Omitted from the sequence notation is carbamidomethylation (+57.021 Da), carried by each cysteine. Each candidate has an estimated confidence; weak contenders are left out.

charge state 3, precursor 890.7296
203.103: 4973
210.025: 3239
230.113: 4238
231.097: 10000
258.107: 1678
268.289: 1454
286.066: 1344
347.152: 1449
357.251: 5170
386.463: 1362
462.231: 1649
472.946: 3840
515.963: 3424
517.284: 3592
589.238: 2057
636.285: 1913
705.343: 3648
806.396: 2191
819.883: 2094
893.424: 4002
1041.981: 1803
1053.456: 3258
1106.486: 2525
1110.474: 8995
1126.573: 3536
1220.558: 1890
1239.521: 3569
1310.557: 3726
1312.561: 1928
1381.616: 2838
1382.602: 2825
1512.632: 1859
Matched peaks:
mz,ion
357.25,y3
517.28,y4
705.34,y6
806.40,y7
893.42,y8
1053.46,y9
1110.47,y10
1239.52,y11
1310.56,y12
1381.62,y13
819.88,y15^2
1220.56,y22^2
231.10,b2
589.24,b5
636.29,b11-18^2
203.10,a2
230.11,internal TQ
258.11,internal QE
Hits:
1. TETQEESLNKEAAEGCSTGMCPLK - 0.99
Modifications: only the fixed ones
Monoisotopic mass: 2669.1619 Da
Bonds covered: 13 of 23
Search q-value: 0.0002
Order taken from the database: T1-E2, T3-E5, E6-N9, K10-E11, G19-M20, P22-K24

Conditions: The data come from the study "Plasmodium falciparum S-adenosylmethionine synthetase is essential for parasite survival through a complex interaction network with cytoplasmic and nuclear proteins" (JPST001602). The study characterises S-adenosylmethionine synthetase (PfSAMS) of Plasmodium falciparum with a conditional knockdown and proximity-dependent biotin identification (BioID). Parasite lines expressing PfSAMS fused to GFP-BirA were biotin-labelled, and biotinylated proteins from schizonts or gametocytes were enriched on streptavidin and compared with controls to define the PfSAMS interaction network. Cleavage enzyme: trypsin. The method of fragmentation was HCD.